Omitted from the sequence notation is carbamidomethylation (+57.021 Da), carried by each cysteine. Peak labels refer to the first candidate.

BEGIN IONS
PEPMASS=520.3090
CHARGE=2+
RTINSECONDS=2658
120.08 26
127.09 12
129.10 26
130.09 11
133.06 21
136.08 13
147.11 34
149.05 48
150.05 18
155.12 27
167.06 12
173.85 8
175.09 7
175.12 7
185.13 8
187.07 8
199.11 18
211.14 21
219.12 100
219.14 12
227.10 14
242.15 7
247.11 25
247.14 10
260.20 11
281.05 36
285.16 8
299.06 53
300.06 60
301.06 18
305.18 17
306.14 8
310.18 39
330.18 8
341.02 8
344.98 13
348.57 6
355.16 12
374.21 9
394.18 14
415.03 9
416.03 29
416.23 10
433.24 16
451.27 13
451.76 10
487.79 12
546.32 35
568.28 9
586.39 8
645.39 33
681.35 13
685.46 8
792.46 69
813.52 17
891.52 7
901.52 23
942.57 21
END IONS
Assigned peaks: 147.11 (y1) | 260.20 (y2) | 586.39 (y5) | 685.46 (y6) | 813.52 (y7) | 942.57 (y8) | 227.10 (b2) | 355.16 (b3) | 568.28 (b5) | 681.35 (b6) | 129.10 (y1-H2O) | 130.09 (y1-NH3) | 199.11 (a2)
Interpretation: PEQVNIVLK, 0.99
Modifications: none | Molecular formula: C47H82N12O14 | Precursor error: -3.7 ppm | Bond coverage: 8 of 8 | Protein: DNA, SC003 (AO090003000150, Q2UM41) | Position in protein: 47-55 | Taxon: Aspergillus oryzae

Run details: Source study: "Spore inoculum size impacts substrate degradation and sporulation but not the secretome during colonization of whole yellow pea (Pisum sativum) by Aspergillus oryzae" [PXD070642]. Species in the dataset: Lathyrus oleraceus and Aspergillus oryzae RIB40. Sample conditions: material: aqueous extract of colonized pea; time: 7 days; medium: whole yellow pea (solid-state fermentation). Protein cleavage by trypsin. For these measurements the instrument was Orbitrap Exploris 480.